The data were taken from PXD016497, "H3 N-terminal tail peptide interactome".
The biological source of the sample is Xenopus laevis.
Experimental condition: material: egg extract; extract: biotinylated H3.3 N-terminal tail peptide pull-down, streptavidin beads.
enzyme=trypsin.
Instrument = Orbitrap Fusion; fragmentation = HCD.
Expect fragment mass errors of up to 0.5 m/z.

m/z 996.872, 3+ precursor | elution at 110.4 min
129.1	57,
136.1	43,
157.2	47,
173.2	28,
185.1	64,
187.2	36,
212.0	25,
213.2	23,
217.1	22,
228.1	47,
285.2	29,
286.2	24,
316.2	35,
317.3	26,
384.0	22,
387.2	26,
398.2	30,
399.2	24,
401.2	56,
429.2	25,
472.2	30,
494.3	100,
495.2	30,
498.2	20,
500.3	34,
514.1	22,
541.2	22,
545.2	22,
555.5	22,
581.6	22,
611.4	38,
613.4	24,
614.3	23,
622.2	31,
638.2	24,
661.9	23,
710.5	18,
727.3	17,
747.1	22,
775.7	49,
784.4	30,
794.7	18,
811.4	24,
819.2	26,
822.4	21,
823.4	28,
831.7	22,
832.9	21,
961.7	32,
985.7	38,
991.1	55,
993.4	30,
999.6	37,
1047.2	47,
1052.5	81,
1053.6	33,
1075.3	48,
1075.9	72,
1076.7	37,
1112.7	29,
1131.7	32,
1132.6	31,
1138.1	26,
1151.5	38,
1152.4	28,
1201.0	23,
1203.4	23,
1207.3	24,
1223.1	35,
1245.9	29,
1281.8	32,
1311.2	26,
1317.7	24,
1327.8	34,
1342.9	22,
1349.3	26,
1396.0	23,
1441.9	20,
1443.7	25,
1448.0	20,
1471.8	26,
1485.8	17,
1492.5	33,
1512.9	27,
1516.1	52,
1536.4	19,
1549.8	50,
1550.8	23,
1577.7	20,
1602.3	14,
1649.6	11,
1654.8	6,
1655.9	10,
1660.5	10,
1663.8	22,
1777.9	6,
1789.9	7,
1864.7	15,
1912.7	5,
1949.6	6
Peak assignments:
129.1: y1-H2O
136.1: immonium Y
157.2: a2
185.1: b2
217.1: y2-NH3
401.2: b4
494.3: y4
495.2: y4 iso1
500.3: b5
613.4: b6
622.2: y5 or y17+++
727.3: b7
747.1: y13++
775.7: y14++
822.4: y7
961.7: y18++
991.1: precursor-H2O+++
1052.5: y9
1053.6: y9 iso1
1075.3: y21++
1131.7: y22++
1151.5: y10
1152.4: y10 iso1
1549.8: y14
1550.8: y14 iso1
1777.9: y16
Plausible peptides: {"AITDVINIGIGGSDLGPLMVTESLKPYSK": "99%"}
Mods: none | Formula: C133H222N32O43S | Intensity explained: 36% | Source protein: Glucose-6-phosphate isomerase (gpi.L, A0A1L8GL32) | Protein positions: 147-175 | Organism: Xenopus laevis | Measured neutral mass: 2987.594 Da